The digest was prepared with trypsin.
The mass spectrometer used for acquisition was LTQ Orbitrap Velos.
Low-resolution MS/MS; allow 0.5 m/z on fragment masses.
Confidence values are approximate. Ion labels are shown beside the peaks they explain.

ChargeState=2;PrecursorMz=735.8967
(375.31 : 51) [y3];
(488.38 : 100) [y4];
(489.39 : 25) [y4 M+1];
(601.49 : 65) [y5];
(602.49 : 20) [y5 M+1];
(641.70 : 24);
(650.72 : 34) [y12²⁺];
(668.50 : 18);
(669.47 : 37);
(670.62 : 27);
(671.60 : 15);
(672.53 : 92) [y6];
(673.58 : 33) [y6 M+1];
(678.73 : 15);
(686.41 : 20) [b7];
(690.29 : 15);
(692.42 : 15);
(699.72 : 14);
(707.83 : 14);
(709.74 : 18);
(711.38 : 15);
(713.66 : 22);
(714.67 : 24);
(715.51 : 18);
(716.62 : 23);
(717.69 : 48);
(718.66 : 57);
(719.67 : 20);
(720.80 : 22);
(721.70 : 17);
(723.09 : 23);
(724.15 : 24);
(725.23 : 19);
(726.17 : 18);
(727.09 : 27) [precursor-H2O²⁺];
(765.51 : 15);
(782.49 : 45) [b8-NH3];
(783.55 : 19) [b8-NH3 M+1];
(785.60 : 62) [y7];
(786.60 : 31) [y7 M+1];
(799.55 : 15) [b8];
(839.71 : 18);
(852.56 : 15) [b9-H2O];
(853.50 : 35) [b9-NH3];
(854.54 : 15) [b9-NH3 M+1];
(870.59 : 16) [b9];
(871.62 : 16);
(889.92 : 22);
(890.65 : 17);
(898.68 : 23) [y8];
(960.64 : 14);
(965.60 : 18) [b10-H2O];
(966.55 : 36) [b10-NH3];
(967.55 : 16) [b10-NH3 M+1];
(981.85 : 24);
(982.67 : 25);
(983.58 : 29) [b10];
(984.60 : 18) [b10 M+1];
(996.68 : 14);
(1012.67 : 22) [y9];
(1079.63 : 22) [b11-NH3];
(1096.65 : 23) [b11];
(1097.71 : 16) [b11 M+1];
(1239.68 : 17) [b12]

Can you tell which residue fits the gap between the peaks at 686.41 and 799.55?
They sit 113.14 apart, and that matches leucine or isoleucine (L/I) (residue mass 113.08).

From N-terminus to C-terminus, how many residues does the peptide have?
14 amino acid residues.

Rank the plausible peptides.
#1 GNTGENLLALLE(+14.02)GR (confidence 90%)

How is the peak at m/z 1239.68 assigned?
The peak at m/z 1239.68 is b12: the first 12 residues (GNTGENLLALLE), charge 1+.

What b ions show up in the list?
b7, b8, b9, b10, b11 and b12.